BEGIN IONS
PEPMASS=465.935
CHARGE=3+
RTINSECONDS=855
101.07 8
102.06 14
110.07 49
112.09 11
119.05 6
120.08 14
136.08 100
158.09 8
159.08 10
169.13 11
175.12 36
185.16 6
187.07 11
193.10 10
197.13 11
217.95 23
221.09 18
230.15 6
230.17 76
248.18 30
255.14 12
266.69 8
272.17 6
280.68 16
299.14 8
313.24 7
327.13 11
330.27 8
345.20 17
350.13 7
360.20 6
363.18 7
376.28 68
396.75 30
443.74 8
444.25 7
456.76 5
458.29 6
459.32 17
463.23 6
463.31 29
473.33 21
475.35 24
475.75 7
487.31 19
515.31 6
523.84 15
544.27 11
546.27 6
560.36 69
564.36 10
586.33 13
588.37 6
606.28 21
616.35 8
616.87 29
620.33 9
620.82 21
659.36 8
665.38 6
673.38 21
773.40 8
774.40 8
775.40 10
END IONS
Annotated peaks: 376.28 y1, 463.31 y2, 560.36 y3, 280.68 y3^2, 459.32 y4^2, 523.84 y5^2, 616.87 y7^2, 221.09 b2, 350.13 b3, 272.17 y3-NH3^2, 193.10 a2, 616.35 EEK(tmt) internal, 673.38 GEEK(tmt) internal, 102.06 immonium E, 136.08 immonium Y, 230.17 intact tag
Sequences that fit: {"YGEEK(tmt)PSK(tmt)": 0.99}
Mods: a TMT 6/10/11-plex tag on K5 and a TMT 6/10/11-plex tag on K8
Calculated mass: 1394.7811 Da
Backbone bonds with an ion: 7 of 7
Source protein: Thiosulfate sulfurtransferase like domain containing 3 (Tstd3, A0ABK0LHM8)
Position in protein: 100-107

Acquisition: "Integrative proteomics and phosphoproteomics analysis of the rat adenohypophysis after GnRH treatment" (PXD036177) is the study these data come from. Derived from Rattus norvegicus. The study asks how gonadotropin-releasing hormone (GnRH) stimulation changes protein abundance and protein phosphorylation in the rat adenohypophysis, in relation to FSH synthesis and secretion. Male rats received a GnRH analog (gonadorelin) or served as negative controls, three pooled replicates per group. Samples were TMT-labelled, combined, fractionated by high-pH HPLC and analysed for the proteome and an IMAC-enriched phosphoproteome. Enzyme used for proteolysis: trypsin. MS instrument: Q Exactive HF | fragmentation: HCD.